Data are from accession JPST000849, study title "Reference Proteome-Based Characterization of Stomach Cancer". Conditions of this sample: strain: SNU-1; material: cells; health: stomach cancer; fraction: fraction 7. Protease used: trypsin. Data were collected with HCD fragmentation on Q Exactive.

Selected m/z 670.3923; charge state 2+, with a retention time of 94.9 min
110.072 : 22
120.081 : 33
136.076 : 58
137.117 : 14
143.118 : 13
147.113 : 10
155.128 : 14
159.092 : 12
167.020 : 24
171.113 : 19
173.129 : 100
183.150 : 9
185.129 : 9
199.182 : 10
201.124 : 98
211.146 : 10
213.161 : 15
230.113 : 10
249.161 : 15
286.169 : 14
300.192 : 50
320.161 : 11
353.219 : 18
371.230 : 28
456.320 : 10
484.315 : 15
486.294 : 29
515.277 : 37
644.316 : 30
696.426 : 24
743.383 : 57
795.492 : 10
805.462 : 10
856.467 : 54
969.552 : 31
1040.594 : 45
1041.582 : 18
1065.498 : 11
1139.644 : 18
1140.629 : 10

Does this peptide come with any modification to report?
Yes, this peptide has a heavy SILAC label on K12.

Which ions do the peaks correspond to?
{"y1 +K(+8)": 155.13, "y2 +M": 286.17, "y4 +TQ": 515.28, "y5 +E": 644.32, "y6 +V": 743.38, "y7 +L": 856.47, "y8 +L": 969.55, "y9 +A": 1040.59, "b2 +SL": 201.12, "b3 +V": 300.19, "b4 +A": 371.23, "b5 +L": 484.32, "y1-H2O": 137.12, "b4-H2O": 353.22, "a2": 173.13, "a5": 456.32, "int. VA-CO": 143.12, "int. VA": 171.11, "int. AL": 185.13, "int. LV": 213.16, "int. TQ": 230.11}

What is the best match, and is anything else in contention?
- SLVALLVETQMK(+8) (prob. 99%)

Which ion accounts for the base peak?
The ion observed at m/z 173.129 is a2. It represents the first 2 residues (SL), charge 1+, minus CO.